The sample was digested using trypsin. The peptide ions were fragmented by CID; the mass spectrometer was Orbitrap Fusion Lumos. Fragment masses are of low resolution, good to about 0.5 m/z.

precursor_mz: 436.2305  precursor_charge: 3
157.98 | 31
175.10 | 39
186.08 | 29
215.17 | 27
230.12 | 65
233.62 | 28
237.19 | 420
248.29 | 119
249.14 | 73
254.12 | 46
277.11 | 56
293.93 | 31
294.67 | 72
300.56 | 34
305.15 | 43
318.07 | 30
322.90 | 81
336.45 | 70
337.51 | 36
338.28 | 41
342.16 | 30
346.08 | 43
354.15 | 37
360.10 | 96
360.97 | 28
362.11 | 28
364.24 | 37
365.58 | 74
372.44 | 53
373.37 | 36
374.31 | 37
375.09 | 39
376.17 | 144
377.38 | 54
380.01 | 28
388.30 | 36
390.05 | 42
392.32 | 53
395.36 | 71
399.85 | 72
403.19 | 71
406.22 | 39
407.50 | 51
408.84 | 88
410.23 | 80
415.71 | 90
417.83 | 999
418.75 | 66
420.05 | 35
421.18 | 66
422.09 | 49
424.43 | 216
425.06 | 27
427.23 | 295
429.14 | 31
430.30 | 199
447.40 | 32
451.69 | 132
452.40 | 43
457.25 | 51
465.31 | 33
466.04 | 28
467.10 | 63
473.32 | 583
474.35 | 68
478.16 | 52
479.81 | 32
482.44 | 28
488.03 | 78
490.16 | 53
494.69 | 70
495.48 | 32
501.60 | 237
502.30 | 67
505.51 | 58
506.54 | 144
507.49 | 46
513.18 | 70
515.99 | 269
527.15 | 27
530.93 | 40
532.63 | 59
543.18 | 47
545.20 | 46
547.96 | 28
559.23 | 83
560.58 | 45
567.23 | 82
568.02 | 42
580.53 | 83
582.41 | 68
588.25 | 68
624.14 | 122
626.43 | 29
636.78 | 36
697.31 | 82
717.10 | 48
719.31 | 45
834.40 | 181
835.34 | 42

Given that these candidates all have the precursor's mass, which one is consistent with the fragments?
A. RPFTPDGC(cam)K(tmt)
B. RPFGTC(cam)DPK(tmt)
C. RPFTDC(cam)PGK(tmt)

RPFGTC(cam)DPK(tmt), listed as B. Matching b and y ions: 7 for A, 16 for B and 7 for C.

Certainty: good
Peak labels:
417.83 → b7^2
473.32 → y2
237.19 → y2^2 or b2-NH3
430.30 → p-H2O^3
834.40 → b7
376.17 → y1
360.10 → b6^2
408.84 → b7-H2O^2
559.23 → b5
474.35 → y2 M+1
588.25 → y3
254.12 → b2
719.31 → b6
835.34 → b7 M+1